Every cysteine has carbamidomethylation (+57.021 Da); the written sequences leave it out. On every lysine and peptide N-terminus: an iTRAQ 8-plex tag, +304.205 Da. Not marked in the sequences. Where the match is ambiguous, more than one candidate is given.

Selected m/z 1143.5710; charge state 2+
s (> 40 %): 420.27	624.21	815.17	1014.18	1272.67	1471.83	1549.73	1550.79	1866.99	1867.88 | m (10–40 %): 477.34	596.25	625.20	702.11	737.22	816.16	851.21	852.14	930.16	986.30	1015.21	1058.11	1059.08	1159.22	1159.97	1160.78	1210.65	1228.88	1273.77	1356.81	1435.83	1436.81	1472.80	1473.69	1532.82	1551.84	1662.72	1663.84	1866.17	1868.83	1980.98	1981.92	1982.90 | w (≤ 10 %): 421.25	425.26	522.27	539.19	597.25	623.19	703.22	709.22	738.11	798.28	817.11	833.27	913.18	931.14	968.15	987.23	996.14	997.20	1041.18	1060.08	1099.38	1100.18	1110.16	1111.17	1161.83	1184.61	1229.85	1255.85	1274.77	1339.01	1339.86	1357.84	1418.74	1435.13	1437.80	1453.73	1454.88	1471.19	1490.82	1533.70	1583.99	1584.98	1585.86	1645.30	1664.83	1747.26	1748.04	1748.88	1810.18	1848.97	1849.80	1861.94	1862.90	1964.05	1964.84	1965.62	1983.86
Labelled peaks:
- 425.26: y3
- 539.19: y4
- 702.11: y5
- 815.17: y6
- 930.16: y7
- 1058.11: y8
- 1159.22: y9
- 1272.67: y10
- 1435.83: y11
- 1549.73: y12
- 1662.72: y13
- 1866.99: y15
- 420.27: b1
- 477.34: b2
- 624.21: b3
- 737.22: b4
- 851.21: b5
- 1014.18: b6
- 1356.81: b9
- 1471.83: b10
- 1861.94: b13
- 522.27: y4-NH3
- 798.28: y6-NH3
- 913.18: y7-NH3
- 833.27: b5-H2O
- 1210.65: b8-H2O
- 1453.73: b10-H2O
- 596.25: a3
- 986.30: a6
- 1099.38: a7
- 421.25: b1 iso1
- 625.20: b3 iso1
- 703.22: y5 iso1
- 738.11: b4 iso1
- 816.16: y6 iso1
- 852.14: b5 iso1
- 931.14: y7 iso1
- 1015.21: b6 iso1
- 1059.08: y8 iso1
- 1273.77: y10 iso1
- 1357.84: b9 iso1
- 1436.81: y11 iso1
- 1472.80: b10 iso1
- 1550.79: y12 iso1
- 1663.84: y13 iso1
- 1862.90: b13 iso1
- 1867.88: y15 iso1
Call: DGFINYLTQDLYNSYR
How sure: 99%
Modified residues: only the fixed ones
Chemical formula: C97[13C]7H152N25[15N]O32
Theoretical neutral mass: 2285.1271 Da
Error: +0.1 ppm
Cleavages seen: 13 of 15
Protein match: Kunitz-type protease inhibitor 1 (Spint1, F7ERY9)
Measured neutral mass: 2285.127 Da

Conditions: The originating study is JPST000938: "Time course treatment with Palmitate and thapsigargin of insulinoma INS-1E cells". Taxon: Rattus rattus. The sample: material: INS-1E insulinoma cells; strain: INS-1E. The protease here was trypsin. Precursors were fragmented using CID; instrument: LTQ Orbitrap Velos. Expect fragment mass errors of up to 0.5 m/z.